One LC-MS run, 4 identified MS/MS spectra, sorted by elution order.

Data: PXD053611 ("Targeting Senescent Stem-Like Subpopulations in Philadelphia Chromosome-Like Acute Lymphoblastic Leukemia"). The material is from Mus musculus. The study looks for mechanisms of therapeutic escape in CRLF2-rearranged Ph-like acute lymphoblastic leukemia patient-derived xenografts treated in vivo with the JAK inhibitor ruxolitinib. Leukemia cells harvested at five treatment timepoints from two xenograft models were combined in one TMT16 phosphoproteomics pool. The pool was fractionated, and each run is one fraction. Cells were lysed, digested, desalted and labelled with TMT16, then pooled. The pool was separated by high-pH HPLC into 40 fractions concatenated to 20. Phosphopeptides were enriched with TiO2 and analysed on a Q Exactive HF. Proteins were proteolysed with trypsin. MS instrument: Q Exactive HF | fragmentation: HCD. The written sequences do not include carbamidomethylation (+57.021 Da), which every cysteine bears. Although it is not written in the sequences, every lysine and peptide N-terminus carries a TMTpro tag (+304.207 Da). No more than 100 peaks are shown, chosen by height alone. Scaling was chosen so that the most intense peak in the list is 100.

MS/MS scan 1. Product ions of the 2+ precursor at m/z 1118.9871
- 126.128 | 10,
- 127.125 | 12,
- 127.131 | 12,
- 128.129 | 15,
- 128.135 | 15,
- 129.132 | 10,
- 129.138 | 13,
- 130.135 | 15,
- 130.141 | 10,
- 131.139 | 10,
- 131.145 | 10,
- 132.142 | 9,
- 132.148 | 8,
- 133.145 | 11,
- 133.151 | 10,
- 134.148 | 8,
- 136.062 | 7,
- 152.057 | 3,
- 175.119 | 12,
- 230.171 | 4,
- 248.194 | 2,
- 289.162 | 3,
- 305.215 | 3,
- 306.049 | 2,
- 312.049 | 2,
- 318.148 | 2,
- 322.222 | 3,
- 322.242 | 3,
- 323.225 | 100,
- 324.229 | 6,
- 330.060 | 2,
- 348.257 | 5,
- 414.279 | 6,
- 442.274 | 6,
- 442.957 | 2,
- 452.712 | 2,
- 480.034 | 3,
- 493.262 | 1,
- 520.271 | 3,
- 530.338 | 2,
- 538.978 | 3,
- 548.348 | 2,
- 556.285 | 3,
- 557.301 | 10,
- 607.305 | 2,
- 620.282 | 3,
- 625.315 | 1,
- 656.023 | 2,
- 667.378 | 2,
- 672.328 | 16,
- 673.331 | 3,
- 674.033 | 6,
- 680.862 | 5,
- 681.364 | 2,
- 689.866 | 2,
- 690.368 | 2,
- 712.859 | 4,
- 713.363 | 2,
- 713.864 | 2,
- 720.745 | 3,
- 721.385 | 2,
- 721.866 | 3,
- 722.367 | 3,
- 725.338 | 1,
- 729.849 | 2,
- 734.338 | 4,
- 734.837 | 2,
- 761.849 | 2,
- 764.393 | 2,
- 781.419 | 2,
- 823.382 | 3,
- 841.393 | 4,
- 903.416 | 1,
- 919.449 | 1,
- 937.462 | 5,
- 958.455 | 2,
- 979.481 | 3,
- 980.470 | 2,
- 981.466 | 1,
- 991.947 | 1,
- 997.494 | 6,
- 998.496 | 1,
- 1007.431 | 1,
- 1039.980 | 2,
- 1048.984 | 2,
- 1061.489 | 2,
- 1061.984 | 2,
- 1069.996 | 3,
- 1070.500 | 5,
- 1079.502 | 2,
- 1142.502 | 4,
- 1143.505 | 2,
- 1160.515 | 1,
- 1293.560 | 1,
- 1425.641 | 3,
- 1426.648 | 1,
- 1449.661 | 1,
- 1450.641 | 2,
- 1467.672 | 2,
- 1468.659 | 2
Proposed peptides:
- HDDGTQS(+79.97)DSENAGAHRR, probability 85%
- HDDGT(+79.97)QSDSENAGAHRR, probability 10%
Intensity explained: 52%
Matched peaks, assuming the first:
reporter ion: 126.13
reporter ion: 127.13
reporter ion: 127.13
reporter ion: 128.13
reporter ion: 128.14
reporter ion: 129.13
reporter ion: 129.14
reporter ion: 130.14
reporter ion: 130.14
reporter ion: 131.14
reporter ion: 131.15
reporter ion: 132.14
reporter ion: 132.15
reporter ion: 133.15
reporter ion: 133.15
reporter ion: 134.15
y1+: 175.12
whole tag: 305.22
a1+: 414.28
b1+: 442.27
b2+: 557.30
y6+: 667.38
b3+: 672.33
b3+ M+1: 673.33
y14-H3PO4++: 734.34
y14-H3PO4++ M+1: 734.84
y7-NH3+: 764.39
y7+: 781.42
b6+: 958.46
y9-H2O+: 979.48
y9-NH3+: 980.47
y9-NH3+ M+1: 981.47
y9+: 997.49
y9+ M+1: 998.50
precursor-H3PO4++: 1070.00
precursor-H3PO4++ M+1: 1070.50
b8-H3PO4+: 1142.50
b8-H3PO4+ M+1: 1143.51
y14-H3PO4+: 1467.67

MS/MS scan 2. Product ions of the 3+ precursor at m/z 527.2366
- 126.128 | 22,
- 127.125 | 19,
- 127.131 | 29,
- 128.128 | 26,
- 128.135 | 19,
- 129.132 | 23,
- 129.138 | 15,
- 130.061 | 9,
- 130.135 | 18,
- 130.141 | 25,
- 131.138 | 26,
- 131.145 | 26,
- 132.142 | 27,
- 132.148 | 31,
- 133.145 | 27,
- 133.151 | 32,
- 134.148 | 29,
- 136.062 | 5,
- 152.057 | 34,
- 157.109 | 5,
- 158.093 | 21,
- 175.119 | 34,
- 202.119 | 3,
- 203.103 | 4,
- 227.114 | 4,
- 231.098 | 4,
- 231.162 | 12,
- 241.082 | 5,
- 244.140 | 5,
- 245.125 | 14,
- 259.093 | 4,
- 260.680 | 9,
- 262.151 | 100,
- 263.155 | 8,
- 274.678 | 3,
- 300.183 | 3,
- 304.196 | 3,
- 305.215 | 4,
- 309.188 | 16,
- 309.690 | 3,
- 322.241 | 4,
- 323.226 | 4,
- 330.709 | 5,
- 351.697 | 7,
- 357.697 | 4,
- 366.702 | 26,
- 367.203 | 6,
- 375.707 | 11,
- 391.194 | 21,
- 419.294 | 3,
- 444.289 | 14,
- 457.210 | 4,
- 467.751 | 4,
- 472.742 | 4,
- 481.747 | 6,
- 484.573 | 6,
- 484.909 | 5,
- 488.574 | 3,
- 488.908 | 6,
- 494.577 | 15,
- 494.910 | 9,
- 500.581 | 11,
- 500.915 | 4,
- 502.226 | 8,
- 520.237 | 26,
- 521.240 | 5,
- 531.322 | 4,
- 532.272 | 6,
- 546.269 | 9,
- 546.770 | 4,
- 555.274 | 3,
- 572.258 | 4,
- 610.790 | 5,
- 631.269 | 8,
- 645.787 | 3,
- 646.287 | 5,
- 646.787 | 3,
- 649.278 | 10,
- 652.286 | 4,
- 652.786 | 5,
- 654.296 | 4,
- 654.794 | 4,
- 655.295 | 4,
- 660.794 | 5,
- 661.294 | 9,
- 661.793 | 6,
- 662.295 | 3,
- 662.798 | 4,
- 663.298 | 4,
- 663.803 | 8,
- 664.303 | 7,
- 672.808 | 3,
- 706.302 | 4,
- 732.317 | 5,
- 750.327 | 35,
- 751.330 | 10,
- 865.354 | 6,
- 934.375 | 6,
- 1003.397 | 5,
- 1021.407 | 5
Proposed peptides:
- RSS(+79.97)DTEEESR, probability 98%
Intensity explained: 76%
Matched peaks:
reporter ion: 126.13
reporter ion: 127.13
reporter ion: 127.13
reporter ion: 128.13
reporter ion: 128.14
reporter ion: 129.13
reporter ion: 129.14
reporter ion: 130.14
reporter ion: 130.14
reporter ion: 131.14
reporter ion: 131.15
reporter ion: 132.14
reporter ion: 132.15
reporter ion: 133.15
reporter ion: 133.15
reporter ion: 134.15
y1-H2O+: 157.11
y1-NH3+: 158.09
y1+: 175.12
internal-TE-CO: 203.10
internal-TE: 231.10
b1++: 231.16
internal-EE-H2O: 241.08
y2-H2O+: 244.14
y2-NH3+: 245.13
internal-EE: 259.09
y2+: 262.15
y2+ M+1: 263.16
b2++: 274.68
whole tag: 305.22
b3-H3PO4++: 309.19
b3-H3PO4++ M+1: 309.69
b4-H3PO4++: 366.70
b4-H3PO4++ M+1: 367.20
y3+: 391.19
b5-H2O++: 457.21
b6-H3PO4++: 481.75
precursor-H3PO4+++: 494.58
precursor-H3PO4+++ M+1: 494.91
y4-H2O+: 502.23
y4+: 520.24
y4+ M+1: 521.24
b2-NH3+: 531.32
b7-H3PO4++: 546.27
b7-H3PO4++ M+1: 546.77
b8-H3PO4++: 610.79
y5-H2O+: 631.27
y5+: 649.28
y6-H2O+: 732.32
y6+: 750.33
y6+ M+1: 751.33
y7+: 865.35
y8-H3PO4+: 934.38
y9-H3PO4+: 1021.41

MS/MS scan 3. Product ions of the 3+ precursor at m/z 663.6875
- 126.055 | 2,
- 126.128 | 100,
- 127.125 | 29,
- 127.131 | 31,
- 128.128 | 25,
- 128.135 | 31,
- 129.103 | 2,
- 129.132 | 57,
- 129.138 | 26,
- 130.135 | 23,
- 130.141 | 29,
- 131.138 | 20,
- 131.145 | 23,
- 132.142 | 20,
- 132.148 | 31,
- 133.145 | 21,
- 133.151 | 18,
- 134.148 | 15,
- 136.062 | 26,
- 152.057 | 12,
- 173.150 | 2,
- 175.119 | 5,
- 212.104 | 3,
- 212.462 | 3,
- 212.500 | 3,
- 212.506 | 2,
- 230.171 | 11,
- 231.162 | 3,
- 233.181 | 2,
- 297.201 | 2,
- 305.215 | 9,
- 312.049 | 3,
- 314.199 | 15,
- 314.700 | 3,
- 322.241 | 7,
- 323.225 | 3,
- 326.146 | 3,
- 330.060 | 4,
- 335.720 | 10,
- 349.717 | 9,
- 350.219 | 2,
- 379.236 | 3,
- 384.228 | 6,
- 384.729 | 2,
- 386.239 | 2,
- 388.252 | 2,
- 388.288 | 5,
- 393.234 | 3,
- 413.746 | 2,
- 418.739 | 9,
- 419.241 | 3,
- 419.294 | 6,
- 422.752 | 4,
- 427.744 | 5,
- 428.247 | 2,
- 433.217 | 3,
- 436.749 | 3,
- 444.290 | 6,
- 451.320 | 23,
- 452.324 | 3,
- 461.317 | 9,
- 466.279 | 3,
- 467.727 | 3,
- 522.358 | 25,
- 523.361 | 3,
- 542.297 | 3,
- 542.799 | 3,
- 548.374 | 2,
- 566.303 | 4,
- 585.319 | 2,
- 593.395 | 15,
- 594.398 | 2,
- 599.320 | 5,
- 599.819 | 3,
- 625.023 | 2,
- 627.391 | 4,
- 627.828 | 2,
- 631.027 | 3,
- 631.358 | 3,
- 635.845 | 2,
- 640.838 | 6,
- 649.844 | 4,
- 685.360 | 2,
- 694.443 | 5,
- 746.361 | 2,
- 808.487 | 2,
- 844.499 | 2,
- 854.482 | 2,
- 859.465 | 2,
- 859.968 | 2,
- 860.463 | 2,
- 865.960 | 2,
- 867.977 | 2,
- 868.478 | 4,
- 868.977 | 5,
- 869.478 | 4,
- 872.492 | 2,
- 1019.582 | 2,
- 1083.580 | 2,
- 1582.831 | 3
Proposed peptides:
- RPS(+79.97)ASSPNNTAAK, probability 98%
Intensity explained: 76%
Matched peaks:
reporter ion: 126.13
reporter ion: 127.13
reporter ion: 127.13
reporter ion: 128.13
reporter ion: 128.14
reporter ion: 129.13
reporter ion: 129.14
reporter ion: 130.14
reporter ion: 130.14
reporter ion: 131.14
reporter ion: 131.15
reporter ion: 132.14
reporter ion: 132.15
reporter ion: 133.15
reporter ion: 133.15
reporter ion: 134.15
b1++: 231.16
y3++: 297.20
whole tag: 305.22
b3-H3PO4++: 314.20
b3-H3PO4++ M+1: 314.70
internal-PNN: 326.15
b4-H3PO4++: 349.72
b4-H3PO4++ M+1: 350.22
b5-H3PO4++: 393.23
b5-H2O++: 433.22
b6-H3PO4++: 436.75
y1+: 451.32
y1+ M+1: 452.32
b1+: 461.32
y2+: 522.36
y2+ M+1: 523.36
b8-H3PO4++: 542.30
b8-H3PO4++ M+1: 542.80
y3+: 593.40
y3+ M+1: 594.40
b9-H3PO4++: 599.32
b9-H3PO4++ M+1: 599.82
b3-H3PO4+: 627.39
precursor-H3PO4+++: 631.03
precursor-H3PO4+++ M+1: 631.36
b10-H3PO4++: 649.84
b11-H3PO4++: 685.36
y4+: 694.44
y5+: 808.49
b6-H3PO4+: 872.49
y7+: 1019.58
b8-H3PO4+: 1083.58

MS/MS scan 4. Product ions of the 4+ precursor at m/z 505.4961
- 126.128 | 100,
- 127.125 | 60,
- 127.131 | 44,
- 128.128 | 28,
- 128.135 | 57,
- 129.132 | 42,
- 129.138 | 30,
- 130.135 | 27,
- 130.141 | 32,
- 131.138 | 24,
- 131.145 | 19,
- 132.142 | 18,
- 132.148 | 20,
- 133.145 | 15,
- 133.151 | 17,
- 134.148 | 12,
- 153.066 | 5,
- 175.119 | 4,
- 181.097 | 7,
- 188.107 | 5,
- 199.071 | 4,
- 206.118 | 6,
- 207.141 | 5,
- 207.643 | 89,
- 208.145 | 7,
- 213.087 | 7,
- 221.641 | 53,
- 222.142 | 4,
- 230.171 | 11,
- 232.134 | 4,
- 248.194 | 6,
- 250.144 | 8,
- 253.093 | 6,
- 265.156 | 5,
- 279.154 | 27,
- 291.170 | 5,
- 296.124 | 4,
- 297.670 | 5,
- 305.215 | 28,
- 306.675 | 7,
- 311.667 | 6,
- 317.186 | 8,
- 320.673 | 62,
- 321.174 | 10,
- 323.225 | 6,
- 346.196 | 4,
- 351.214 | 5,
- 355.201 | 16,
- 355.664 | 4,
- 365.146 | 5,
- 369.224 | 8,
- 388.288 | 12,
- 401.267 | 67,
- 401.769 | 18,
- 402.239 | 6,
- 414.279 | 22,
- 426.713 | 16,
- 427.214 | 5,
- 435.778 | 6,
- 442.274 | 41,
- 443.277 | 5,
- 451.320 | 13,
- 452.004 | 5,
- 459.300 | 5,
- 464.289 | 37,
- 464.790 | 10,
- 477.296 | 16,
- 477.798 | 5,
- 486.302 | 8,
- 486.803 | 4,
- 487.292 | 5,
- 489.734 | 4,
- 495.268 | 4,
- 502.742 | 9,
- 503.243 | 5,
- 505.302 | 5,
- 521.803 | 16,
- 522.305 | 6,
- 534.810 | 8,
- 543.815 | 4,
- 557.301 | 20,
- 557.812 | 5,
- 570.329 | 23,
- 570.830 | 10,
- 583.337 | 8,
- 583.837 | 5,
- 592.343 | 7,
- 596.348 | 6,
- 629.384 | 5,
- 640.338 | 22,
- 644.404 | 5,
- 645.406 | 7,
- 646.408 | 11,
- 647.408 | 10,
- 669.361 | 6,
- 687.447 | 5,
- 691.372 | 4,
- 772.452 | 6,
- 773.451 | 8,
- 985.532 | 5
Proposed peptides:
- HDT(+79.97)PDTS(+79.97)PPRK, probability 95%
Intensity explained: 65%
Matched peaks:
reporter ion: 126.13
reporter ion: 127.13
reporter ion: 127.13
reporter ion: 128.13
reporter ion: 128.14
reporter ion: 129.13
reporter ion: 129.14
reporter ion: 130.14
reporter ion: 130.14
reporter ion: 131.14
reporter ion: 131.15
reporter ion: 132.14
reporter ion: 132.15
reporter ion: 133.15
reporter ion: 133.15
reporter ion: 134.15
b1++: 221.64
b1++ M+1: 222.14
b2++: 279.15
whole tag: 305.22
b3-H3PO4++: 320.67
b3-H3PO4++ M+1: 321.17
internal-PPR: 351.21
y4++: 401.27
y4++ M+1: 401.77
a1+: 414.28
b5-H3PO4++: 426.71
b5-H3PO4++ M+1: 427.21
y5-H3PO4++: 435.78
b1+: 442.27
b1+ M+1: 443.28
y1+: 451.32
y6-H3PO4++: 486.30
y6-H3PO4++ M+1: 486.80
y7-H3PO4++: 543.82
b2+: 557.30
y8-H3PO4++: 592.34
b3-H3PO4+: 640.34
y3-NH3+: 687.45